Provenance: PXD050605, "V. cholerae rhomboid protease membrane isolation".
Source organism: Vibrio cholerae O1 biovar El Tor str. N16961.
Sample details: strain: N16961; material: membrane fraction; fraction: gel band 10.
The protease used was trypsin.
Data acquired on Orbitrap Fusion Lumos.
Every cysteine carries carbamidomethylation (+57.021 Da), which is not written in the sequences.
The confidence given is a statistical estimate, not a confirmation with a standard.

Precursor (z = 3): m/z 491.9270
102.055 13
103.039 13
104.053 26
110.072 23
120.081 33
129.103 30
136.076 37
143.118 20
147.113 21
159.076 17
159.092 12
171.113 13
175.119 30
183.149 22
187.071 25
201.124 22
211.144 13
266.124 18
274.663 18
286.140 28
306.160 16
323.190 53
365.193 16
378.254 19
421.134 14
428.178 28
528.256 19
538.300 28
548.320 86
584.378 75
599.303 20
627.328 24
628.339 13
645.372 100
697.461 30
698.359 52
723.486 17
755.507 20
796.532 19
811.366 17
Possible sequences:
1. AGHVYVAMPPLYR	secure, 99%
Molecular formula: C69H104N18O16S
Precursor mass error: -0.5 ppm
Explained intensity: 53%
Cleavages seen: 8 of 12
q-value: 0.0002
From protein: DNA topoisomerase 4 subunit B (parE, Q9KPD9)
Location: 516-528
Taxon: Vibrio cholerae
Stretches of unproven order: A1-H3, P10-Y12
Fragment annotation: immonium M at 104.053, immonium H at 110.072, immonium Y at 136.076, int(VA-CO) at 143.118, int(VA) at 171.113, y1+ at 175.119, int(PL-CO) at 183.149, int(PL) at 211.144, b3+ at 266.124, y4++ at 274.663, y5++ at 323.190, b4+ at 365.193, b5+ at 528.256, y4+ at 548.320, b6+ at 627.328, y5-NH3+ at 628.339, y5+ at 645.372, b7+ at 698.359
Likely interfering peptide: GEVLPIGGLK/2 at m/z 491.80, with y1+ at 147.113, b2+ at 187.071, b3+ at 286.140, y6+ at 584.378, y7+ at 697.461, y8+ at 796.532